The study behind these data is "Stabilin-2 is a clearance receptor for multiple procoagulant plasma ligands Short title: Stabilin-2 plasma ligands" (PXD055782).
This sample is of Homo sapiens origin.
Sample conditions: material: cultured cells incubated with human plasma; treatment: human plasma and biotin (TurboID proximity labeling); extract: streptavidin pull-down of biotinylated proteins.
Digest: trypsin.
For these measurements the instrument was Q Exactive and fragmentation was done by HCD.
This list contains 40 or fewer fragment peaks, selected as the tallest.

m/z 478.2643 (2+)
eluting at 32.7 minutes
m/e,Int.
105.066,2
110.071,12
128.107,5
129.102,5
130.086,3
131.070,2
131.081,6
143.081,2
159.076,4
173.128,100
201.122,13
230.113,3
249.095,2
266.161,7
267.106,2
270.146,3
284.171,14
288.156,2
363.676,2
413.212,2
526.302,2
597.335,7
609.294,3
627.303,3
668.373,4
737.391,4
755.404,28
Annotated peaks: immonium H at 110.071; y1-H2O at 129.102; y1-NH3 at 130.086; internal SA-CO at 131.081; internal AA at 143.081; internal SA at 159.076; a2 at 173.128; b2 at 201.122; internal SAA at 230.113; y2-H2O at 266.161; b3-H2O at 270.146; y2 at 284.171; b3 at 288.156; y3 at 413.212; y4 at 526.302; y5 at 597.335; y6 at 668.373; y7-H2O at 737.391; y7 at 755.404
Putative peptide: SISAALEHK
Est. probability: 0.99
Formula: C41H70N12O14; Theoretical neutral mass: 954.5134 Da; Explained intensity: 91%; Bond coverage: 6 of 8; Protein match: Apolipoprotein B-100 (APOB, P04114); Position in protein: 1959-1967; Organism: Homo sapiens; Observed mass: 954.514 Da; Residues whose order the peaks leave open: S1-I2, H8-K9